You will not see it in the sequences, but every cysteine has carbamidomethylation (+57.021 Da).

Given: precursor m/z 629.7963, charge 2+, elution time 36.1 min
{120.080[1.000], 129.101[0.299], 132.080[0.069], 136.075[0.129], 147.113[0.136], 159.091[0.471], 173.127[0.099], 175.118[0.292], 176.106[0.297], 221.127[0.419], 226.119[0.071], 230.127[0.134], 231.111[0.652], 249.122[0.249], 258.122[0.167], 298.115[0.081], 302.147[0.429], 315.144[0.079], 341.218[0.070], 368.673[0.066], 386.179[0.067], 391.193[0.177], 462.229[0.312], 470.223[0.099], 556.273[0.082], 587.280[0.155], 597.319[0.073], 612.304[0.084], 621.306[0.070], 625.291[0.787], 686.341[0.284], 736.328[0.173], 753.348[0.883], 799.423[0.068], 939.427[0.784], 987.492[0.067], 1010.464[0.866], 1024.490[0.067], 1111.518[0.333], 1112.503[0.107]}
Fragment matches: 120.080 -> immonium F | 136.075 -> immonium Y | 159.091 -> immonium W | 175.118 -> y1 | 221.127 -> a2 | 230.127 -> internal-AW-CO | 231.111 -> b2-H2O | 249.122 -> b2 | 258.122 -> internal-AW | 302.147 -> b3-H2O | 315.144 -> internal-WQ | 386.179 -> internal-AWQ | 391.193 -> y3 | 462.229 -> y4 | 625.291 -> y5 | 736.328 -> y6-NH3 | 753.348 -> y6 | 939.427 -> y7 | 1010.464 -> y8 | 1111.518 -> y9
Matches:
1. FTAWQYASER	0.99
Modifications: none; Elemental formula: C58H79N15O17; Theoretical neutral mass: 1257.5778 Da; Bond coverage: 8 of 9; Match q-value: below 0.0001; Protein match: Mitochondrial Ribosomal Protein, Large (mrpl-20, Q9NAG2); Precursor neutral mass: 1257.578 Da; Order not fixed by the main ion series: S8-E9

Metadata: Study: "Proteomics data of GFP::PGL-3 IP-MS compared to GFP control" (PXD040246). The sample was obtained from Caenorhabditis elegans. Recorded for this sample: material: embryos; treatment: heat stress (26 °C); extract: GFP-Trap immunoprecipitation. Proteolysis was carried out with trypsin. Recorded with HCD fragmentation (instrument: Orbitrap Exploris 480).